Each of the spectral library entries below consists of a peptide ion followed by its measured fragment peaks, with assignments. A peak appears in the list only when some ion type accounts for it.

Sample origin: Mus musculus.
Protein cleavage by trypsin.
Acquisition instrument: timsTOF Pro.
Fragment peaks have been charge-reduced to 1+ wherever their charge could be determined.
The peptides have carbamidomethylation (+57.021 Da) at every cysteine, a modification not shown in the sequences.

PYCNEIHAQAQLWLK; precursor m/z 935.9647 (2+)
421.152, 12 (b3)
446.273, 12 (y3)
559.357, 25 (y4)
664.239, 33 (b5)
713.332, 24 (b12++)
777.321, 36 (b6)
886.511, 10 (y7)
914.380, 29 (b7)
985.419, 11 (b8)
1094.609, 24 (y9)
1312.571, 39 (b11)
1408.623, 16 (b12-NH3)
1773.873, 25 (y14)
1870.924, 1000 (precursor)
Probability correct: 99%

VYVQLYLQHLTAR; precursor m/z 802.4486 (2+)
235.142, 103 (a2)
263.138, 317 (b2)
362.205, 175 (b3)
391.197, 222 (int(YVQ))
460.286, 167 (y4)
490.263, 364 (b4)
504.278, 137 (int(YVQL))
575.354, 102 (a5)
597.344, 445 (y5)
603.349, 342 (b5)
725.404, 635 (y6)
766.411, 123 (b6)
838.487, 705 (y7)
1001.550, 1000 (y8)
1114.630, 625 (y9)
1225.671, 405 (y10-NH3)
1242.691, 797 (y10)
1341.760, 763 (y11)
1504.822, 362 (y12)
Probability correct: 99%

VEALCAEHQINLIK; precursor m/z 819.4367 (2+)
229.118, 18 (b2)
300.155, 36 (b3)
345.157, 12 (int(ALC))
373.281, 11 (y3)
413.238, 23 (b4)
487.324, 34 (y4)
600.406, 13 (y5)
705.381, 54 (y12++)
728.468, 30 (y6)
865.527, 59 (y7)
1065.602, 37 (y9)
1151.554, 16 (b10)
1225.634, 59 (y10)
1265.593, 58 (b11)
1338.720, 43 (y11)
1378.677, 48 (b12)
1538.798, 51 (y13)
1637.863, 1000 (precursor)
Probability correct: 99%

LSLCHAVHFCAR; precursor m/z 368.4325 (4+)
237.135, 26 (int(VH))
257.139, 32 (int(HF-CO))
270.100, 61 (int(CH-CO))
285.133, 88 (int(HF))
298.094, 252 (int(CH))
308.170, 68 (int(HAV))
345.659, 58 (y5++)
384.201, 59 (int(VHF))
389.158, 97 (y3-NH3)
406.184, 272 (y3)
411.179, 47 (int(LCH))
468.202, 44 (int(CHAV))
498.212, 77 (int(SLCH))
499.243, 83 (y8++)
499.743, 105 (y8++ 13C)
536.227, 73 (y4-NH3)
553.253, 1000 (y4)
673.286, 68 (y5-NH3)
690.313, 796 (y5)
772.356, 40 (y6-NH3)
789.381, 621 (y6)
843.387, 58 (y7-NH3)
860.418, 810 (y7)
1140.485, 54 (y9-NH3)
1157.508, 140 (y9)
Probability correct: 99%